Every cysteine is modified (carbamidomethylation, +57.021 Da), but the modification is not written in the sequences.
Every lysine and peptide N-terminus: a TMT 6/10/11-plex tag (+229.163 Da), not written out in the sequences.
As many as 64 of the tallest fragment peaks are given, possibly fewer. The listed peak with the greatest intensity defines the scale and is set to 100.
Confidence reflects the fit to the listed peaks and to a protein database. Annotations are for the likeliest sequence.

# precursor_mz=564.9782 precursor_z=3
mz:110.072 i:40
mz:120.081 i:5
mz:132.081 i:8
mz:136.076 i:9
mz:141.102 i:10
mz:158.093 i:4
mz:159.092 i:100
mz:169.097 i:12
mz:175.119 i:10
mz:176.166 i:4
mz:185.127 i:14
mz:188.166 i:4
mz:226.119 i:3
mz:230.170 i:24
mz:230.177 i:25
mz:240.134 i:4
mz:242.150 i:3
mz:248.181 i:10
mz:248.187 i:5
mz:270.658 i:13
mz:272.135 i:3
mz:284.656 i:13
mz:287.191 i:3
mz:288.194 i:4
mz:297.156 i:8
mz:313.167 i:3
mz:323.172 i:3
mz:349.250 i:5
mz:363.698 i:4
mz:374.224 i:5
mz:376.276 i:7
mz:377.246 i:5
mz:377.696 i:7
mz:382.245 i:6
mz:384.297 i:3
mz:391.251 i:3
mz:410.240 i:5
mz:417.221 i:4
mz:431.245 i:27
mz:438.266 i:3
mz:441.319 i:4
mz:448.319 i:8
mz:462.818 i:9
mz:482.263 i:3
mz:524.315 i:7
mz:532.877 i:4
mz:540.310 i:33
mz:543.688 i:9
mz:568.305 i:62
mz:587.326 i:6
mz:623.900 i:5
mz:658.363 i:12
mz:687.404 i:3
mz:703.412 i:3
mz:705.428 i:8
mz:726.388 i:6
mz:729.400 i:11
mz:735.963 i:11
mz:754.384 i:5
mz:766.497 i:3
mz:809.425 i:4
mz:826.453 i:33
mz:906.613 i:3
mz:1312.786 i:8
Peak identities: imm W = 159.09; b4 = 568.31; imm H = 110.07; y9 = 826.45; a4 = 540.31; b3 = 431.25; intact tag = 230.17; int(LA) = 185.13; b4²⁺ = 284.66; int(PA) = 169.10; y7 = 658.36; y8 = 729.40; y1 = 175.12; int(PA-CO) = 141.10; int(PAAG) = 297.16; b5²⁺ = 377.70; y6 = 587.33; a5 = 726.39; b2 = 374.22; b5 = 754.38; int(PAAGL) = 410.24; y4 = 417.22; int(PAA) = 240.13; y9-NH3 = 809.43; y1-NH3 = 158.09; int(AGL) = 242.15; y2-NH3 = 272.14; b1 = 287.19
Candidates, best first:
1) GSGHWLPAAGLAGNR (99%)
Modified residues: only the fixed ones; Formula: C72[13C]4H118N23[15N]O20; Theoretical neutral mass: 1691.9059 Da; Cleavages seen: 11 of 14; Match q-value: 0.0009; Protein: Inactive tyrosine-protein kinase PRAG1 (PRAG1, Q86YV5); Position in protein: 888-902; Observed mass: 1691.913 Da; Order taken from the database: G10-L11, A12-N14

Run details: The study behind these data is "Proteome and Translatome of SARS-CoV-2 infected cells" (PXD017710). The analysed material came from Homo sapiens. Experimental condition: run type: fraction series; material: cells; fraction: 8. Enzyme used for proteolysis: trypsin. Instrument: Q Exactive HF; fragmentation: HCD.